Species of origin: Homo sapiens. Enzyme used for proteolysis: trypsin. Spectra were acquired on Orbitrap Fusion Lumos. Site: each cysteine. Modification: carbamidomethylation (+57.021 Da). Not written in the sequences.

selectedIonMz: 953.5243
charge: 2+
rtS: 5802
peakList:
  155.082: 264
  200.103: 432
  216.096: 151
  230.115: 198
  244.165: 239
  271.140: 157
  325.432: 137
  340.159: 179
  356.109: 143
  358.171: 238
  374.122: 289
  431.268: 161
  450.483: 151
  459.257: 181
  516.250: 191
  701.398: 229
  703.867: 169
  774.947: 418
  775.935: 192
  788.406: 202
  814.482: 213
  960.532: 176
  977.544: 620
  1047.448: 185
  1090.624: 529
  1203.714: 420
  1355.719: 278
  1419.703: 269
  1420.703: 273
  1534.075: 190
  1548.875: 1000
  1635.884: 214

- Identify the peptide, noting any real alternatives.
  GAAASPTFLLYLSQNKPK
ID confidence: 99%
Lower-ranked matches: none

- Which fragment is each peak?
  200.103: b(3)+; 216.096: SQ internal; 230.115: AAS internal; 244.165: y(2)+; 271.140: b(4)+; 340.159: b(5)-H2O+; 358.171: b(5)+; 459.257: PTFL internal; 701.398: y(6)+; 774.947: y(13)++; 814.482: y(7)+; 960.532: y(8)-NH3+; 977.544: y(8)+; 1090.624: y(9)+; 1203.714: y(10)+; 1548.875: y(13)+; 1635.884: y(14)+

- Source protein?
  T-cell surface glycoprotein CD8 alpha chain (CD8A, P01732), residues 62 to 79.